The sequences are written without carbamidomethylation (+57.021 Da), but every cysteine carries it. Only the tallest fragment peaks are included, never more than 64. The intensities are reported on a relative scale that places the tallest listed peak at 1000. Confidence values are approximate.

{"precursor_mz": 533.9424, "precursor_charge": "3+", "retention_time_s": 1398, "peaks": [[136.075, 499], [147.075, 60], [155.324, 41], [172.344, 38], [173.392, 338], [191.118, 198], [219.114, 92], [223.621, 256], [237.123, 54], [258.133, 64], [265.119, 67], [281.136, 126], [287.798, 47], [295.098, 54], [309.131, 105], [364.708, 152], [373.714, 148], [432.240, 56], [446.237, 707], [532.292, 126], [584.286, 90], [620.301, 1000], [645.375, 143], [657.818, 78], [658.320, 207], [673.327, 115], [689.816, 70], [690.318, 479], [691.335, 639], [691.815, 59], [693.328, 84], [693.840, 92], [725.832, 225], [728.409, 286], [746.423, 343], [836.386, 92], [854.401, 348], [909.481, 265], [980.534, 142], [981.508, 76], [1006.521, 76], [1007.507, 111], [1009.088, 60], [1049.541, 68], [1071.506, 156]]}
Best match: KQFQLTYASSPSSR (prob. 90%)
Modifications: none
Formula: C70H110N20O23
Theoretical neutral mass: 1598.8053 Da
Explained intensity: 65%
Cleavages seen: 6 of 13
Protein: Lipoprotein (FEAC_28390, A0A0D8FR37)
Location: 77-90
Neutral mass: 1598.805 Da
Order not fixed by the main ion series: K1-Q4, P11-R14
Peak identities: {"136.075": "immonium Y", "223.621": "y4(2+)", "237.123": "internal TY-28", "258.133": "b4-17(2+)", "265.119": "internal TY", "364.708": "b6-18(2+)", "373.714": "b6(2+)", "446.237": "y4", "532.292": "b4", "620.301": "y6", "645.375": "b5", "673.327": "y7-18", "691.335": "y7", "728.409": "b6-18", "746.423": "b6", "836.386": "y8-18", "854.401": "y8", "909.481": "b7", "980.534": "b8", "1049.541": "b9-18"}

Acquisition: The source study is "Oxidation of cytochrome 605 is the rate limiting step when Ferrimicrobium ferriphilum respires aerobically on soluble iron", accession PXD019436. In terms of species, the sample is from Ferrimicrobium acidiphilum DSM 19497. Sample details: run type: fraction series; strain: DSM 19497; material: cells; fraction: basic reverse phase fraction 11. Digestion: trypsin. Acquisition: HCD on Orbitrap Fusion.